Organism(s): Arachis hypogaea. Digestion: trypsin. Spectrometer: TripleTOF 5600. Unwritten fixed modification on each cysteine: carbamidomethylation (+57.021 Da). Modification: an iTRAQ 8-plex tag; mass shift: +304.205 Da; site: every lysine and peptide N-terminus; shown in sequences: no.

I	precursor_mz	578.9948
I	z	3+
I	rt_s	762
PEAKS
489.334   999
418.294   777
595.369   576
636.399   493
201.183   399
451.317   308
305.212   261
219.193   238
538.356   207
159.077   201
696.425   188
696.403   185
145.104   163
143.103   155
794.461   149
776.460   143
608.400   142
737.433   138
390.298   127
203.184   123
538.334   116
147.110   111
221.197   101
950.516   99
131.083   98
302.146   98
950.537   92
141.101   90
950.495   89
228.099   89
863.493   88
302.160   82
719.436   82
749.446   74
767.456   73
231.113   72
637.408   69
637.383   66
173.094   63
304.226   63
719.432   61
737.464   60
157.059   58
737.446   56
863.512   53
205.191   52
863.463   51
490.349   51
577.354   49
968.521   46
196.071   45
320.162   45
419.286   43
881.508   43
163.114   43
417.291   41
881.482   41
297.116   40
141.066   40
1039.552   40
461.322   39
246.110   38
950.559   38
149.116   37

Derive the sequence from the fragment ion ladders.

The precursor at m/z 578.9948, charge 3+, has a neutral mass of 1733.963 Da.

We read the y series from the C-terminus, starting from water plus a proton (19.018):
y1 451.317: +432.299 = K(+304.21)
y2 538.356: +87.039 = S
y3 595.369: +57.013 = G
y4 696.425: +101.056 = T
y5 767.456: +71.031 = A
Gap between the last y ion and the whole peptide (MH+): 967.51 = an unassigned stretch

The b ladder begins at 1.007 (a proton) and is read from the N-terminus:
b1 418.294: +417.287 = L/I with the terminal +304.21
b2 489.334: +71.040 = A
b3 636.399: +147.065 = F
b4 737.446: +101.047 = T
b5 794.461: +57.015 = G
b6 881.508: +87.047 = S
b7 968.521: +87.013 = S
b8 1039.552: +71.031 = A

This spectrum was matched to IAFTGSSATGSK, which has a computed mass of 1733.977 Da. The mass differences alone cannot distinguish L from I.

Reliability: 99%
Annotation: internal TG-CO (131.083), internal TG-H2O (141.066), internal TG (159.077), internal TGS-H2O (228.099), internal TGS (246.110), intact tag (305.212), internal AFT (320.162), a1 (390.298), b1 (418.294), y1 (451.317), b2 (489.334), y2 (538.356), y3-H2O (577.354), y3 (595.369), a3 (608.400), b3 (636.399), b3 iso1 (637.408), y4 (696.425), b4-H2O (719.436), b4 (737.446), y5-H2O (749.446), y5 (767.456), b5-H2O (776.460), b5 (794.461), b6-H2O (863.493), b6 (881.508), b7-H2O (950.516), b7 (968.521), b8 (1039.552)